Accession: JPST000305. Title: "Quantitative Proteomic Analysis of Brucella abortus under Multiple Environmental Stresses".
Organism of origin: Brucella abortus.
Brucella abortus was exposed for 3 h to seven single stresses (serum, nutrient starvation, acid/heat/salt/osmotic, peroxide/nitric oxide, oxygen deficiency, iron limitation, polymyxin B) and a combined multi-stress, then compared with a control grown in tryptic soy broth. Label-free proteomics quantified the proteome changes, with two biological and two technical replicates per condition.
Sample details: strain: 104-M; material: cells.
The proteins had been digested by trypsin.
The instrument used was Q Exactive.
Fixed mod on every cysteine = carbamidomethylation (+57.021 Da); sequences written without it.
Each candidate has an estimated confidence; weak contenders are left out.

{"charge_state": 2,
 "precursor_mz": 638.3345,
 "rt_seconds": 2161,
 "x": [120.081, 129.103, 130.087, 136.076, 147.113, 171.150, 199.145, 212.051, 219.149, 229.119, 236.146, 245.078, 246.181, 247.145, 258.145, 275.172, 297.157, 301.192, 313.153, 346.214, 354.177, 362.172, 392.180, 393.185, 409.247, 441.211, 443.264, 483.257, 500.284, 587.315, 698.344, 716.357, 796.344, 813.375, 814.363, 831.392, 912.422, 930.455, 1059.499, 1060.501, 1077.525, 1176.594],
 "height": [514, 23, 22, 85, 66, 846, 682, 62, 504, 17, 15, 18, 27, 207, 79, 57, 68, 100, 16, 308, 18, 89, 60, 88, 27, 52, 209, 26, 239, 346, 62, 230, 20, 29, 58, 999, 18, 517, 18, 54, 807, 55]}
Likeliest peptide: VVFVDESGPAQK [very high]
Mass error: +3.0 ppm
Protein match: Tol-Pal system protein TolB (tolB, Q57BI3)
Position in protein: 176-187
Peak identities:
y8: 831.39
a2: 171.15
y10: 1077.53
b2: 199.15
b9: 930.46
immonium F: 120.08
internal VF-CO: 219.15
y6: 587.32
b3: 346.21
y5: 500.28
y7: 716.36
y4: 443.26
internal VF: 247.15
internal FVD: 362.17
y2-NH3: 258.15
internal PAQ: 297.16
y1: 147.11
y7-H2O: 698.34
y8-NH3: 814.36
y2: 275.17
y11: 1176.59
y10-NH3: 1060.50
y8-H2O: 813.38
y5-NH3: 483.26
y1-H2O: 129.10
y1-NH3: 130.09
internal GPAQ: 354.18
internal DE: 245.08
internal SGPA: 313.15